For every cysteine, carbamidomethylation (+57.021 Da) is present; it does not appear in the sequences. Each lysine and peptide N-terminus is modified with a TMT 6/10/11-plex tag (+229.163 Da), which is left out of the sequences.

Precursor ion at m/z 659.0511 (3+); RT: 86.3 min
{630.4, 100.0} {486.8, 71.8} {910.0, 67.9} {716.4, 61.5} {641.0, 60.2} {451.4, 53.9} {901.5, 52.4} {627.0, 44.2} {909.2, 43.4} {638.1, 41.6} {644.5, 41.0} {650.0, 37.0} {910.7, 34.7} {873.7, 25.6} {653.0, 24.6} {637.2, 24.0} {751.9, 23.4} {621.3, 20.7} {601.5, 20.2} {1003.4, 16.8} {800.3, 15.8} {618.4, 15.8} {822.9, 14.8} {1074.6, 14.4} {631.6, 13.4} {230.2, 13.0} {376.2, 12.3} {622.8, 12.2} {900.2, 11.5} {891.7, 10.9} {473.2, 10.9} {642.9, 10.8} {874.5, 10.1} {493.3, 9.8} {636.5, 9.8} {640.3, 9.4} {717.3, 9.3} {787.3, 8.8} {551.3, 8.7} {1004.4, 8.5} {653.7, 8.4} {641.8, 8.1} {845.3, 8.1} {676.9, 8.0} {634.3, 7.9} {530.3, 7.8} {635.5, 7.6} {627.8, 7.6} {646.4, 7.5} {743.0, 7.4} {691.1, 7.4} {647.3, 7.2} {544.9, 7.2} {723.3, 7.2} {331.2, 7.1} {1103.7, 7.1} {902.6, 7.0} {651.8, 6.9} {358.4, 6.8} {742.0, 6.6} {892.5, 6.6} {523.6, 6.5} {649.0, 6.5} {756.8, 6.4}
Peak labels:
y1 376.2
y4 901.5
y4++ 451.4
y5++ 486.8
y8++ 630.4
y11++ 751.9
y12++ 787.3
y13++ 822.9
b1 331.2
b3 473.2
b4 530.3
b5 601.5
b6 716.4
b9 1003.4
b10 1074.6
b13++ 800.3
y11-H2O++ 743.0
b9-H2O++ 493.3
b6 isotope 717.3
y4 isotope 902.6
b9 isotope 1004.4
Assignment: TAAGADGTEAPAKK (prob. 99%)
Calculated monoisotopic mass: 1974.1354 Da
Matched intensity: 42%
Backbone bonds with an ion: 9 of 13
Source protein: Spliceosome RNA helicase Ddx39b (Ddx39b, Q63413)
Protein positions: 20-33
Taxon: Rattus norvegicus
Residues whose order the peaks leave open: G7-E9, P11-K13

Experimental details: The specimen is from Rattus norvegicus. Conditions of this sample: strain: Han Wistar (RjHan:WI); time: 12 weeks on diet; diet: CDAA and CSAA animals mixed in one TMT plex. Digestion: trypsin. Precursors were fragmented using CID; instrument: Orbitrap Fusion Lumos. Fragments were measured at unit resolution, so match them within 0.5 m/z.